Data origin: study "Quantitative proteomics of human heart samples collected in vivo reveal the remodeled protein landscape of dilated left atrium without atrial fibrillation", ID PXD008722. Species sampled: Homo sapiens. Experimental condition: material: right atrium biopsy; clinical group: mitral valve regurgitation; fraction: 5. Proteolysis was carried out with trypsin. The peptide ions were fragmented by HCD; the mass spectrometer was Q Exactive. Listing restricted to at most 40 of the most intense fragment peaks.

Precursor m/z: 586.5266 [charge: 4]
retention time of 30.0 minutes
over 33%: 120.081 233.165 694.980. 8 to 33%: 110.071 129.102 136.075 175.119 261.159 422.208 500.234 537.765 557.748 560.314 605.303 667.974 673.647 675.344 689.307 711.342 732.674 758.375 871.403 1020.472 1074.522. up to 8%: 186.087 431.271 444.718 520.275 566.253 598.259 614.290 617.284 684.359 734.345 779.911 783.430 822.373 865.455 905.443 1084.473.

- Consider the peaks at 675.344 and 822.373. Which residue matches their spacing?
  The difference is 147.029, which corresponds to methionine (M) with oxidation, residue mass 147.035.

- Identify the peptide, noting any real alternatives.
  FLGLYRDEHQDFM[Oxidation]DEQKR, probability 0.99

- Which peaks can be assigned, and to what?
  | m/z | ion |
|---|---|
| 110.071 | imm H |
| 120.081 | imm F |
| 136.075 | imm Y |
| 175.119 | y1 |
| 233.165 | a2 |
| 261.159 | b2 |
| 560.314 | y4 |
| 598.259 | y9-NH3++ |
| 675.344 | y5 |
| 694.980 | y16+++ |
| 732.674 | y17+++ |
| 758.375 | y6-CH4SO |
| 822.373 | y6 |
| 865.455 | b7 |
| 905.443 | y7-CH4SO |
| 1020.472 | y8-CH4SO |
| 1084.473 | y8 |

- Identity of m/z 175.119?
  You are looking at y1 at m/z 175.119, which corresponds to the last residue (R), charge 1+.

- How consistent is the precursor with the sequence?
  We calculate m/z 586.5260, so the error is +1.0 ppm.

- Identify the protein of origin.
  Small ribosomal subunit protein mS33 (MRPS33, Q9Y291), residues 67 to 84.

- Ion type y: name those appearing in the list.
  y1, y4, y5, y6, y8, y16 and y17.